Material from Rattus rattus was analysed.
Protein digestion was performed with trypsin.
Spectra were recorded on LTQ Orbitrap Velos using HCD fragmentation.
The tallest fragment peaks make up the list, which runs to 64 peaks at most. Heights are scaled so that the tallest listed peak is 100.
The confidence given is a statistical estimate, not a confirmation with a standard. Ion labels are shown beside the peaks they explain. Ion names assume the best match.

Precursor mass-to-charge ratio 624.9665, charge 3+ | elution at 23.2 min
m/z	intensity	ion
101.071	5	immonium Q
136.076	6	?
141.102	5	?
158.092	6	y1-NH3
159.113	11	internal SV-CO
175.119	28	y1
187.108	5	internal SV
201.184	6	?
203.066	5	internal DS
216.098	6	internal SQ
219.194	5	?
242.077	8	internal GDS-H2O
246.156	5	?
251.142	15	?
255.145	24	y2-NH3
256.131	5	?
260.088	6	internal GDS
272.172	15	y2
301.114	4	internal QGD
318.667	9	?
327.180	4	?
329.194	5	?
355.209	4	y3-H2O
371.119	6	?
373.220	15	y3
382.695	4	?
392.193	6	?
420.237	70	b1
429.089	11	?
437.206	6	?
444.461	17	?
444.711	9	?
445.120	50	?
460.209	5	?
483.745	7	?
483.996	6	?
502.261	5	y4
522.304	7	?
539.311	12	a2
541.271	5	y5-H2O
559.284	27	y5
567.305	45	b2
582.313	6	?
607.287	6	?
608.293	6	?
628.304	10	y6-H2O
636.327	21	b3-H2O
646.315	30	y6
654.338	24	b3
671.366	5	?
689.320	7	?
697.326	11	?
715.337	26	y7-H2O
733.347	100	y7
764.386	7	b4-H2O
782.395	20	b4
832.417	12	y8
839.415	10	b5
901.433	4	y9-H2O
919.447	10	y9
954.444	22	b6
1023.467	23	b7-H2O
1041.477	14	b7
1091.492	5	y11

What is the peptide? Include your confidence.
{"[+304.2054]-DFSQGDSVSSGETPR": 0.99}

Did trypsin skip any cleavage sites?
None.

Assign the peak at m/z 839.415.
m/z 839.415, ion b5, the first 5 residues (DFSQG), charge 1+.